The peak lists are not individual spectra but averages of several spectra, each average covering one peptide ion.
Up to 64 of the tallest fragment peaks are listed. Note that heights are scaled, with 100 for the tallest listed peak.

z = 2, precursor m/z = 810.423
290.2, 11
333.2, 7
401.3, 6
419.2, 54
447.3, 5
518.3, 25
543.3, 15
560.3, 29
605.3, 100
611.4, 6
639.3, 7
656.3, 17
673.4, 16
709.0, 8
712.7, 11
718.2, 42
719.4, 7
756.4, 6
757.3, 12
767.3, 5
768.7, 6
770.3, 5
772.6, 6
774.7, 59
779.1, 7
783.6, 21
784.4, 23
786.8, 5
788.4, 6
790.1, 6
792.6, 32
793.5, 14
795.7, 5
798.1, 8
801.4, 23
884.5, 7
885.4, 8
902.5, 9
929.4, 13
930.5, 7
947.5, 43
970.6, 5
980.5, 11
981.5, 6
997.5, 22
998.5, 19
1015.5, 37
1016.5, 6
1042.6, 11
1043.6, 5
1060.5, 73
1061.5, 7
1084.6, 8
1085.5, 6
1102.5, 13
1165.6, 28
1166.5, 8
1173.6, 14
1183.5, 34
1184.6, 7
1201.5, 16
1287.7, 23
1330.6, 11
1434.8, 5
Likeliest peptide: NAFNILQTLSVEDR
Probability correct: 99%
Calculated mass: 1618.8315 Da
Bonds covered: 10 of 13
Assigned peaks: 290.2 is y2+, 333.2 is b3+, 419.2 is y3+, 447.3 is b4+, 518.3 is y4+, 543.3 is b5-NH3+, 560.3 is b5+, 605.3 is y5+, 656.3 is b6-NH3+, 673.4 is b6+, 709.0 is y12-H2O++, 718.2 is y12++ or y6+, 784.4 is b7-NH3+, 884.5 is b8-H2O+, 885.4 is b8-NH3+, 902.5 is b8+, 929.4 is y8-H2O+, 947.5 is y8+, 997.5 is b9-H2O+, 1015.5 is b9+, 1016.5 is b9+ M+1, 1042.6 is y9-H2O+, 1060.5 is y9+, 1061.5 is y9+ M+1, 1084.6 is b10-H2O+, 1102.5 is b10+, 1173.6 is y10+, 1287.7 is y11+, 1330.6 is b12+, 1434.8 is y12+

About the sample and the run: The origin of the sample is Schizosaccharomyces pombe. Peptide fragmentation: CID. Fragment m/z values are accurate only to about 0.5.